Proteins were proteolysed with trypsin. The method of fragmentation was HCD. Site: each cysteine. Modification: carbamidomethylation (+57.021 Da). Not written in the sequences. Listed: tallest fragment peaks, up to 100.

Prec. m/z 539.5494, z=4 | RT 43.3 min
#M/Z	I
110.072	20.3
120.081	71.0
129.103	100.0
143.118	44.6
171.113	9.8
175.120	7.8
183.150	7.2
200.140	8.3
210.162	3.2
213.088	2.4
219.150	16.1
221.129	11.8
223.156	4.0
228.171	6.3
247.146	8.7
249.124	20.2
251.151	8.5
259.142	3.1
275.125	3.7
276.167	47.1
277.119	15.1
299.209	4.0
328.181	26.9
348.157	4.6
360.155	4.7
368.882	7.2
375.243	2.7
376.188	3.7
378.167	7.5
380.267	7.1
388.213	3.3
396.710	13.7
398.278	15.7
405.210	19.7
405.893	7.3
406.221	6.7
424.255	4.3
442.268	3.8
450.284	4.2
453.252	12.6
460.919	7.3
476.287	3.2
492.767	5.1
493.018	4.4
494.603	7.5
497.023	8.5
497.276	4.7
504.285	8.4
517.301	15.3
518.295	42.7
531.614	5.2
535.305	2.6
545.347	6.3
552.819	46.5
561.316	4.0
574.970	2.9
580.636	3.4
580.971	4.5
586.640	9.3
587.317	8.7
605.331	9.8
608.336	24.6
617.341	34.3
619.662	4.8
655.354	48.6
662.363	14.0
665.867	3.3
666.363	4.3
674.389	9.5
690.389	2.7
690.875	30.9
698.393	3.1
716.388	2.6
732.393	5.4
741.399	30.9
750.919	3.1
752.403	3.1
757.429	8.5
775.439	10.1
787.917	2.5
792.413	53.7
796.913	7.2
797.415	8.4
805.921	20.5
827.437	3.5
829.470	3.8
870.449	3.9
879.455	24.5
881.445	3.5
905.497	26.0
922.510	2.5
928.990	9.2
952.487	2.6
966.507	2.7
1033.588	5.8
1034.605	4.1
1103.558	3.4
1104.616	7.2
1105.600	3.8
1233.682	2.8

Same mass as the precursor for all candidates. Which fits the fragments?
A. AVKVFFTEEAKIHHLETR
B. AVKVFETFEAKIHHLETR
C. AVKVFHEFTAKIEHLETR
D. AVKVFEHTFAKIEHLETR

Option B: AVKVFETFEAKIHHLETR. Count of matched b and y ions: 30 for A, 34 for B, 18 for C and 21 for D.

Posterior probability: 99%
What each peak is: 110.072 Imm-H | 120.081 Imm-F | 143.118 a2 | 171.113 b2 | 175.120 y1 | 200.140 int AK | 219.150 int VF-CO | 221.129 int TF-CO | 223.156 int IH-CO | 228.171 int VK | 247.146 int VF | 249.124 int TF | 251.151 int IH | 259.142 y2-NH3 | 275.125 int HH | 276.167 y2 | 277.119 int FE | 299.209 b3 | 328.181 y5^2+ | 348.157 int FEA | 360.155 int FET-H2O | 368.882 y9^3+ | 375.243 int KVF | 376.188 int VFE | 378.167 int FET | 380.267 b4-H2O | 388.213 int IHH | 396.710 y6^2+ | 398.278 b4 | 405.210 y3 | 442.268 int EAKI | 450.284 int AKIH | 453.252 y7^2+ | 460.919 y11^3+ | 494.603 y12^3+ | 497.023 y16^4+ | 497.276 y16^4+ isotope | 504.285 int KVFE | 517.301 y8^2+ | 518.295 y4 | 545.347 b5 | 552.819 y9^2+ | 586.640 y14^3+ | 608.336 y10-H2O^2+ | 617.341 y10^2+ | 619.662 y15^3+ | 655.354 y5 | 662.363 y16^3+ | 674.389 b6 | 690.875 y11^2+ | 732.393 y12-H2O^2+ | 741.399 y12^2+ | 750.919 b13^2+ | 757.429 b7-H2O | 775.439 b7 | 792.413 y6 | 796.913 y13-H2O^2+ | 797.415 y13-NH3^2+ | 805.921 y13^2+ | 870.449 y14-H2O^2+ | 879.455 y14^2+ | 905.497 y7 | 922.510 b8 | 928.990 y15^2+ | 1033.588 y8 | 1233.682 y10